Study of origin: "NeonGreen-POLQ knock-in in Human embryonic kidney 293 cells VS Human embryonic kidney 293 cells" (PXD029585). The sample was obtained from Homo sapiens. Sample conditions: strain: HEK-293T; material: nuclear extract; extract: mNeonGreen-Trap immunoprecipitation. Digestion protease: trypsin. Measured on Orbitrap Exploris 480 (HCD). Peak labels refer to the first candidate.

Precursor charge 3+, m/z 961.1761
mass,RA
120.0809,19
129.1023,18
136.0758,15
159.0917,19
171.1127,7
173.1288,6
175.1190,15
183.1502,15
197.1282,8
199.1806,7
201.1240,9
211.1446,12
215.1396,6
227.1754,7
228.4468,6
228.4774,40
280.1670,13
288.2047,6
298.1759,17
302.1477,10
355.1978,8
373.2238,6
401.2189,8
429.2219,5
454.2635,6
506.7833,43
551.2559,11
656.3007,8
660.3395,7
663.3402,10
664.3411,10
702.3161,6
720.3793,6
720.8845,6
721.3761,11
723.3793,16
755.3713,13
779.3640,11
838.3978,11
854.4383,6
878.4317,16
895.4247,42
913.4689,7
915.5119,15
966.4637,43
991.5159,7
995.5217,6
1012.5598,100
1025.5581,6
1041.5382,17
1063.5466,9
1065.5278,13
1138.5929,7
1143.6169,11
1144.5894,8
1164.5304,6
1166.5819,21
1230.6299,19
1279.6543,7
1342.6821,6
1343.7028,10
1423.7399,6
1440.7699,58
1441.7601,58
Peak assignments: y1 +R at 175.1190; y9 at 915.5119; y10 +P at 1012.5598; y10++ at 506.7833; y11 +M at 1143.6169; y12 +S at 1230.6299; y13 +L at 1343.7028; y14 +P at 1440.7699; y14++ at 720.8845; b6 at 660.3395; b9 +PGV at 913.4689; b10 +Q at 1041.5382; b11 +P at 1138.5929; b13 +FG at 1342.6821; b14 +V at 1441.7601; b14++ at 721.3761; y8-NH3++ at 401.2189; y10-NH3 at 995.5217; y20-H2O++ at 1025.5581; b13-NH3++ at 663.3402; b14-H2O at 1423.7399; int(LS-CO) at 173.1288; int(PL-CO) at 183.1502; int(VP) at 197.1282; int(LS) at 201.1240; int(PL) at 211.1446; int(PLS-H2O) at 280.1670; int(PLS) at 298.1759; int(PFG) at 302.1477; F immonium at 120.0809; Y immonium at 136.0758
Proposed peptide: KYSPPSPGVQPFGVPLSMPPVMAAALSR, good, 90%
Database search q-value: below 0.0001
From protein: Krueppel-like factor 3 (KLF3, P57682)
Residues: 106-133
Precursor neutral mass: 2880.506 Da
Order not fixed by the main ion series: K1-S6, P7-V9, F12-G13, P20-S27